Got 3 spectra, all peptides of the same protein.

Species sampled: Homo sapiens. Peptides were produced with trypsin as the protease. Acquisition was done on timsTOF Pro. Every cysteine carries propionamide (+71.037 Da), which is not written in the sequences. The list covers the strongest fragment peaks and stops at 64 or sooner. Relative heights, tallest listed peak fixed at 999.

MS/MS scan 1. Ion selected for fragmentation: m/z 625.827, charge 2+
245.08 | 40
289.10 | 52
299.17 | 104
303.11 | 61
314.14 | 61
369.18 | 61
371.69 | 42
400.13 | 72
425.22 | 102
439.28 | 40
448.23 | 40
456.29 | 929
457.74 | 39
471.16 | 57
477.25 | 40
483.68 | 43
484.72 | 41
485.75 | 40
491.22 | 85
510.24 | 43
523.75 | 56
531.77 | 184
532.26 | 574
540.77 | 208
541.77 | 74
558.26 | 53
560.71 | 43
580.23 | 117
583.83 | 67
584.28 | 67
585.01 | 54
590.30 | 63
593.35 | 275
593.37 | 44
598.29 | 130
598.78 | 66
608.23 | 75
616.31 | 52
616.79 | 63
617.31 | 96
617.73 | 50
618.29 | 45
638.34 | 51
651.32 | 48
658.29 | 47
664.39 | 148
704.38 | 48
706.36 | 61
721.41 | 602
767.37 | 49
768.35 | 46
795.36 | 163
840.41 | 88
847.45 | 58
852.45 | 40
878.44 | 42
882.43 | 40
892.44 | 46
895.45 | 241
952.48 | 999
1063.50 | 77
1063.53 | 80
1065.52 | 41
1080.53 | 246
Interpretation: AVQGCGAHPAIR
Estimated probability: 99%
Ions assigned: 289.10 is GCG internal, 299.17 is b3, 303.11 is CGA internal, 448.23 is y8 2+, 456.29 is y4, 532.26 is y10-NH3 2+, 540.77 is y10 2+, 590.30 is y11 2+, 593.35 is y5, 617.31 is precursor-NH3 2+, 658.29 is b7, 664.39 is y6, 704.38 is y7-NH3, 721.41 is y7, 795.36 is b8, 878.44 is y8-NH3, 895.45 is y8, 952.48 is y9, 1063.50 is y10-NH3, 1080.53 is y10

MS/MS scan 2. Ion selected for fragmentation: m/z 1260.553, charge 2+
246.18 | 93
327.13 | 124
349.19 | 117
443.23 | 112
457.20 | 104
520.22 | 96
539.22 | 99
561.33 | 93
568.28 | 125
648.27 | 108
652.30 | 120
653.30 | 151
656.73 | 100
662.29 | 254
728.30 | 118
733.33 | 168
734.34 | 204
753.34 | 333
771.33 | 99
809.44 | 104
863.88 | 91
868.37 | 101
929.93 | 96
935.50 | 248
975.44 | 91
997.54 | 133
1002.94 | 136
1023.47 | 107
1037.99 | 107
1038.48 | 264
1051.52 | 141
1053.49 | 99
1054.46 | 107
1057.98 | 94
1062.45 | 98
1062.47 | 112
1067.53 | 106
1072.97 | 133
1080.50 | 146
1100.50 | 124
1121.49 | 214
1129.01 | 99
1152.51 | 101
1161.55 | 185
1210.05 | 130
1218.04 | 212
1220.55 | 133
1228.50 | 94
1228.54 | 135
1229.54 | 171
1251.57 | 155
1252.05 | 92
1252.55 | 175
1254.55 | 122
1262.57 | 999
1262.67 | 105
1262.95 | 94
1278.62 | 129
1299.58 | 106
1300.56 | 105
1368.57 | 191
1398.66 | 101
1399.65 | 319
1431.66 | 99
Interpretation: M(ox)VEYLTDWVM(ox)GTSNQAADDDVK
Estimated probability: 99%
Ions assigned: 246.18 is y2, 539.22 is b4, 652.30 is b5, 662.29 is y6, 733.33 is y7, 753.34 is b6, 868.37 is b7, 975.44 is y9, 1054.46 is b8, 1062.47 is y10, 1072.97 is y19 2+, 1220.55 is y12, 1228.54 is precursor-CH4SO 2+, 1251.57 is precursor-H2O 2+, 1252.05 is precursor-NH3 2+, 1252.55 is precursor-NH3 2+ iso1, 1300.56 is b10

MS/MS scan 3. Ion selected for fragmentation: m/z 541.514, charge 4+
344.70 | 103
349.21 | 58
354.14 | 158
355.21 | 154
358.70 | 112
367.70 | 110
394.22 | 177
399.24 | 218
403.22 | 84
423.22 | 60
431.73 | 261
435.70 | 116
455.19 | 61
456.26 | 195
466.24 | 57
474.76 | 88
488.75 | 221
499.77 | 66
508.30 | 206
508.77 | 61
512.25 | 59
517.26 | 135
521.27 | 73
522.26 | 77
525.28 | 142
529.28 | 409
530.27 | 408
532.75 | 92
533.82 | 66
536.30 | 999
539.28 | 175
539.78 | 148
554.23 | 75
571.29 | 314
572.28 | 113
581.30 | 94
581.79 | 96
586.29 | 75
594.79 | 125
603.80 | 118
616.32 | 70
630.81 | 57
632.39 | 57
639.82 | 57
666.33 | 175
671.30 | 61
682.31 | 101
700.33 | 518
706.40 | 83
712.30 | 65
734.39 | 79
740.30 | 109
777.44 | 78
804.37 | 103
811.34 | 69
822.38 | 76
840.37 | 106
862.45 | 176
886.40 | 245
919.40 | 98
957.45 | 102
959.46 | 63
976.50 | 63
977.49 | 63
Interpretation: RIEHPTAGNTEAWEDTHAK
Estimated probability: 99%
Ions assigned: 354.14 is DTH internal, 355.21 is y3, 358.70 is b6-H2O 2+, 367.70 is b6 2+, 394.22 is b7-H2O 2+, 399.24 is b3, 403.22 is b7 2+, 423.22 is b8-NH3 2+, 431.73 is b8 2+, 456.26 is y4, 488.75 is b9 2+, 508.30 is a4, 530.27 is b10-H2O 2+, 536.30 is b4, 539.28 is b10 2+, 571.29 is y5, 594.79 is b11-H2O 2+, 603.80 is b11 2+, 616.32 is b5-NH3, 630.81 is b12-NH3 2+, 671.30 is y12-NH3 2+, 682.31 is y6-H2O, 700.33 is y6, 706.40 is a6, 734.39 is b6, 862.45 is b8, 886.40 is y7, 957.45 is y8, 959.46 is b9-NH3, 976.50 is b9, 977.49 is b9 iso1

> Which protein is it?
Neurofibromin (NF1, P21359).